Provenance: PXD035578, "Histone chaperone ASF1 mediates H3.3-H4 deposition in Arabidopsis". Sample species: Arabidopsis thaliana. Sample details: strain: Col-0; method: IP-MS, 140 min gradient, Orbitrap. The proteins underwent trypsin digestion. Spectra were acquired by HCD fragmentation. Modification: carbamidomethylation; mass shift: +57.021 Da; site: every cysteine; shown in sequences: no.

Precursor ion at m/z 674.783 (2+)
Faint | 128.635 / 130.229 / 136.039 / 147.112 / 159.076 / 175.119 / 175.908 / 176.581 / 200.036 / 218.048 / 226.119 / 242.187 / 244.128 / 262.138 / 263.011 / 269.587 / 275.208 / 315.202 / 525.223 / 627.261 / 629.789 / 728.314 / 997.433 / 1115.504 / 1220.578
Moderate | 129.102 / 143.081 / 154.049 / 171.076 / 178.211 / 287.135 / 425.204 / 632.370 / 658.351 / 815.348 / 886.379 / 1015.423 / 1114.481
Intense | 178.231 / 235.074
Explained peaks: y1-H2O at 129.102, y1 at 147.112, b2-CH4SO at 171.076, b2 at 235.074, y2-H2O at 244.128, y2 at 262.138, y3 at 425.204, y5 at 627.261, y6 at 728.314, y7 at 815.348, y8 at 886.379, y9 at 1015.423, y10 at 1114.481
Suggested sequence: SM(+15.99)VEASTSDYDK
Assignment confidence: 0.99
Mods: oxidation on M2
Calculated mass: 1347.5500 Da
Share of listed intensity explained: 31%
Precursor neutral mass: 1347.551 Da
Stretches of unproven order: S1-M2, S8-D9